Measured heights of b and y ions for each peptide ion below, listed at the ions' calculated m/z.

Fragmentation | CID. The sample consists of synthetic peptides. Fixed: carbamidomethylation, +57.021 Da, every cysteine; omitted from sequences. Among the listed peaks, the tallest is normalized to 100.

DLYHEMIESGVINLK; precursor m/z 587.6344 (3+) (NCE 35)
1. 229.118=7% b(2)
2. 244.166=3% y(4)^2+
3. 260.197=6% y(2)
4. 293.700=3% y(5)^2+
5. 322.211=2% y(6)^2+
6. 329.645=1% b(5)^2+
7. 365.727=31% y(7)^2+
8. 374.240=25% y(3)
9. 392.182=2% b(3)
10. 395.165=6% b(6)^2+
11. 430.248=19% y(8)^2+
12. 451.707=29% b(7)^2+
13. 487.324=100% y(4)
14. 516.229=84% b(8)^2+
15. 529.241=5% b(4)
16. 552.310=5% y(10)^2+
17. 559.745=73% b(9)^2+
18. 616.831=2% y(11)^2+
19. 637.790=67% b(11)^2+
20. 643.414=68% y(6)
21. 658.283=21% b(5)
22. 685.361=4% y(12)^2+
23. 694.332=24% b(12)^2+
24. 730.446=67% y(7)
25. 751.353=6% b(13)^2+
26. 766.893=26% y(13)^2+
27. 789.324=43% b(6)
28. 807.895=13% b(14)^2+
29. 823.435=4% y(14)^2+
30. 859.488=26% y(8)
31. 902.408=42% b(7)
32. 972.572=2% y(9)
33. 1031.450=21% b(8)
34. 1118.482=1% b(9)
35. 1175.504=7% b(10)
36. 1274.572=2% b(11)

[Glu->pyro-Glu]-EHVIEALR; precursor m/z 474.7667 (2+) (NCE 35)
1. 175.119=20% y(1)
2. 231.129=3% b(4)^2+
3. 244.645=5% y(4)^2+
4. 249.098=72% b(2)
5. 288.203=17% y(2)
6. 295.650=1% b(5)^2+
7. 301.187=5% y(5)^2+
8. 331.169=3% b(6)^2+
9. 348.167=73% b(3)
10. 350.721=3% y(6)^2+
11. 359.240=44% y(3)
12. 387.711=2% b(7)^2+
13. 419.251=7% y(7)^2+
14. 461.251=37% b(4)
15. 488.283=79% y(4)
16. 590.293=26% b(5)
17. 601.367=100% y(5)
18. 661.330=16% b(6)
19. 700.435=54% y(6)
20. 774.414=8% b(7)

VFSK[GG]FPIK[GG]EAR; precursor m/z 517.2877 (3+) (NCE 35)
1. 246.156=5% y(2)
2. 247.144=13% b(2)
3. 309.172=6% y(4)^2+
4. 334.176=1% b(3)
5. 375.199=6% y(3)
6. 410.721=1% b(6)^2+
7. 414.240=30% y(6)^2+
8. 467.263=2% b(7)^2+
9. 487.775=8% y(7)^2+
10. 576.314=2% b(4)
11. 588.332=2% b(8)^2+
12. 608.844=8% y(8)^2+
13. 617.337=12% y(4)
14. 652.854=100% b(9)^2+
15. 688.372=2% b(10)^2+
16. 723.382=9% b(5)
17. 725.894=14% y(10)^2+
18. 730.421=2% y(5)
19. 827.473=5% y(6)
20. 933.519=1% b(7)
21. 974.542=3% y(7)